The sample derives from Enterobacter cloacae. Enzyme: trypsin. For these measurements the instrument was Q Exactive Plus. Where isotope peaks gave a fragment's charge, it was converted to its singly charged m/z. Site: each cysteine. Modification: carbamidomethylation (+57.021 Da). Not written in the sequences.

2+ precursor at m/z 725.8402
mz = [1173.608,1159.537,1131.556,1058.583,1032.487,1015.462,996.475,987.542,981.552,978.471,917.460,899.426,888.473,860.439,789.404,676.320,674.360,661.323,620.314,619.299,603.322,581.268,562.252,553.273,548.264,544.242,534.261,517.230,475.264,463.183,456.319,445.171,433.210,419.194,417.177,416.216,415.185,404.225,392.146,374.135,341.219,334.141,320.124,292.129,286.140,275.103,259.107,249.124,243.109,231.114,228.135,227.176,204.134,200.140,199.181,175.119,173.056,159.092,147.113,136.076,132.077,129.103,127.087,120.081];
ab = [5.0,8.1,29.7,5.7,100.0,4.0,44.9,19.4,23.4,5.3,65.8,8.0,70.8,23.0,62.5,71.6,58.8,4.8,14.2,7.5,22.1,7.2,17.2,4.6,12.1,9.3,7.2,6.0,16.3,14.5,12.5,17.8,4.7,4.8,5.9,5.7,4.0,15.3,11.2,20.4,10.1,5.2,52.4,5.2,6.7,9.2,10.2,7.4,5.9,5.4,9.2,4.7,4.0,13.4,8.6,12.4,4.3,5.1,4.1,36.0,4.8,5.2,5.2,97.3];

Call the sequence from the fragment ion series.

The 2+ precursor at m/z 725.8402 corresponds to a neutral mass of 1449.666 Da.

y ions: C-terminus first, starting mass water plus a proton (19.018):
y1 175.119: +156.101 = R
y? 404.225: +229.106 = a mass that would fit Q + T
y? 475.264: +71.039 = A
y? 603.322: +128.058 = Q
y? 674.360: +71.038 = A
y? 860.439: +186.079 = W
y? 917.460: +57.021 = G
y? 1032.487: +115.027 = D
y? 1131.556: +99.069 = V
Step from the final y ion to the whole peptide (MH+): 319.12 = a gap, left open

From the N-terminus, the b series, with one proton (1.007) as its origin:
b2 173.056: +172.049 = a mass that would fit D + G
b3 320.124: +147.068 = F
b4 419.194: +99.070 = V

Result: [172.049 Da]FVDGWAQA[229.106 Da]R, incomplete where a mass is shown.

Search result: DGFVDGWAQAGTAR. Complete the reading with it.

DG accounts for the 172.049 gap (calc. 172.048).
GTA accounts for the 229.106 gap (calc. 229.106).
Total: 1449.664 Da calculated, 1449.666 Da from the precursor.

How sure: near certain
Explained peaks:
mz,ion
120.081,immonium F
159.092,immonium W
173.056,b2
175.119,y1
292.129,a3
320.124,b3
404.225,y4
419.194,b4
475.264,y5
603.322,y6
674.360,y7
860.439,y8
917.460,y9
1015.462,y10-NH3
1032.487,y10
1131.556,y11